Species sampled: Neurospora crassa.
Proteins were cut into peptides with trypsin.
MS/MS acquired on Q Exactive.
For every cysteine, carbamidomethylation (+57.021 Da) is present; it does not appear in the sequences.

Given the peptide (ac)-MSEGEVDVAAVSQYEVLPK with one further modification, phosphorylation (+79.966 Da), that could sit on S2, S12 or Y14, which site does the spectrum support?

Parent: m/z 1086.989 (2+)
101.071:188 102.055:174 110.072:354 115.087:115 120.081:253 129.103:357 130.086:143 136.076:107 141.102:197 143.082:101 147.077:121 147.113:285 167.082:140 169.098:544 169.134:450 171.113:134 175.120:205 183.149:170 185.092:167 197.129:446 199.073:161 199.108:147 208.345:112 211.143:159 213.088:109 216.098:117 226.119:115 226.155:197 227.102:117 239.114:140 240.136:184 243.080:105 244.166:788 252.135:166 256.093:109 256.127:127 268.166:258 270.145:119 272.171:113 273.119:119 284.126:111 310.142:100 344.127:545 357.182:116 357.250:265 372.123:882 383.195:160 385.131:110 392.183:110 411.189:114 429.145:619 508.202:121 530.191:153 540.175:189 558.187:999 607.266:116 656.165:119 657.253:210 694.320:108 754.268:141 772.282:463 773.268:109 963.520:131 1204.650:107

The site of modification is S2; the peptide is (ac)-MS(ph)EGEVDVAAVSQYEVLPK. A fit to b5 at 656.165, y8 at 963.520 and y11 at 1204.650 is obtained with S2 and not with S12. Checked against b5 at 656.165, y8 at 963.520 and y11 at 1204.650: S2 fits, no fit for Y14.

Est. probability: 99%
Labelled peaks: 101.071 Q immonium; 102.055 E immonium; 129.103 y1-H2O; 130.086 y1-NH3; 136.076 Y immonium; 147.113 y1; 226.155 y2-H2O; 243.080 b2-H3PO4; 244.166 y2; 357.250 y3; 372.123 b3-H3PO4; 392.183 int YEV; 429.145 b4-H3PO4; 508.202 int SQYE; 558.187 b5-H3PO4; 656.165 b5; 657.253 b6-H3PO4; 772.282 b7-H3PO4; 963.520 y8; 1204.650 y11